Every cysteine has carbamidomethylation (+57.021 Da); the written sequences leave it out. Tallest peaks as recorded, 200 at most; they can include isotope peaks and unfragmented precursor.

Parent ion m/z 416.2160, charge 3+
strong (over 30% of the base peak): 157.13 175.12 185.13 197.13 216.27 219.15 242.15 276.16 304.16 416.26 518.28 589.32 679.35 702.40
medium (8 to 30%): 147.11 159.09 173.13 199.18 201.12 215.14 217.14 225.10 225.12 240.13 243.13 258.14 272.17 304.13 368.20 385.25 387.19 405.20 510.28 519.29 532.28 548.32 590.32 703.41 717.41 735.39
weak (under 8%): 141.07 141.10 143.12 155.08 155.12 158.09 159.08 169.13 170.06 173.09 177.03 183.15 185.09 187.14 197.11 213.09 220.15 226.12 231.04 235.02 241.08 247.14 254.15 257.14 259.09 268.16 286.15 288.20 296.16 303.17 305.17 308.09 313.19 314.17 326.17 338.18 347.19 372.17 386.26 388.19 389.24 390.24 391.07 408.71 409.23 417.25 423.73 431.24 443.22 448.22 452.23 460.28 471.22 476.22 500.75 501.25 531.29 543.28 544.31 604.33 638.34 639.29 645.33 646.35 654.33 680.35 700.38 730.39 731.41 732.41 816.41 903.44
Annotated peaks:
175.12,y1
303.17,y2
532.28,y4
679.35,y5
903.44,y7
452.23,y7^2
500.75,y8^2
247.14,b2
431.24,b4
816.41,b7
408.71,b7^2
158.09,y1-NH3
286.15,y2-NH3
443.22,y7-H2O^2
219.15,a2
220.15,a2+i
501.25,y8^2+i
680.35,y5+i
Best candidate: VFPSHFTQQR (99%)
PTMs: none; Molecular formula: C57H83N17O15; Matched intensity: 15%; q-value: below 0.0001; Protein's organism: Bos taurus; Precursor neutral mass: 1245.626 Da
Likely also present: ELASLPQTHPR, 3+, precursor 416.89. Ions: b2 243.13, y2 272.17, b3 314.17, y3 409.23, y4 510.28, y5 638.34, y6 735.39

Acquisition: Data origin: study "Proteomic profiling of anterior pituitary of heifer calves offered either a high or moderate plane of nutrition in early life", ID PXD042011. This one is from Bos taurus. Proteins were cut into peptides with trypsin. Mass spectrometer Q Exactive HF, fragmentation HCD.